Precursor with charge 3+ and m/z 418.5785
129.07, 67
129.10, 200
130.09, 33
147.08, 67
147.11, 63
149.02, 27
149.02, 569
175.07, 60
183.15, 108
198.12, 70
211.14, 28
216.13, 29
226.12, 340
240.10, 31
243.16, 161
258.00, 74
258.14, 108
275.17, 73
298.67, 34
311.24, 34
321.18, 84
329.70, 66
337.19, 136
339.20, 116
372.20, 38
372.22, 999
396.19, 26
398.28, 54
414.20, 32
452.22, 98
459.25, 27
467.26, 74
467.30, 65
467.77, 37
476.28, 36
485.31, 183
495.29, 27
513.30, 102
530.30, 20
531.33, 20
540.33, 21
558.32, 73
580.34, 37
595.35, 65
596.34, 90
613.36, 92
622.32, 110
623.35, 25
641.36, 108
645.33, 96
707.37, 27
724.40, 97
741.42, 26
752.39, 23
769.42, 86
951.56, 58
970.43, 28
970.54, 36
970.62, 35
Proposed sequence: SSKPIQQIPQK
Probability: 99%
Modifications: none; Molecular formula: C55H96N16O17; Explained intensity: 68%; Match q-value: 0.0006; Organism: Spironucleus salmonicida; Measured neutral mass: 1252.714 Da
Matched peaks:
129.10	y1-H2O
130.09	y1-NH3
147.08	a2
147.11	y1
175.07	b2
183.15	int. PI-CO
198.12	int. PQ-CO
211.14	int. PI
216.13	int. SK
226.12	int. PQ
243.16	y4^2+
258.14	y2-NH3
275.17	y2
298.67	y5-NH3^2+
321.18	b6^2+
339.20	int. PIQ
372.22	y3
467.26	int. PIQQ
467.30	y4-H2O
467.77	y8-NH3^2+
476.28	y8^2+
485.31	y4
495.29	b5-H2O
513.30	b5
540.33	y9^2+
580.34	int. PIQQI
596.34	y5-NH3
613.36	y5
623.35	b6-H2O
641.36	b6
724.40	y6-NH3
741.42	y6
752.39	b7-NH3
769.42	b7
951.56	y8

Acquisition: Biological source: Spironucleus salmonicida. The proteins had been digested by trypsin. Analysis was carried out on Orbitrap Fusion Lumos.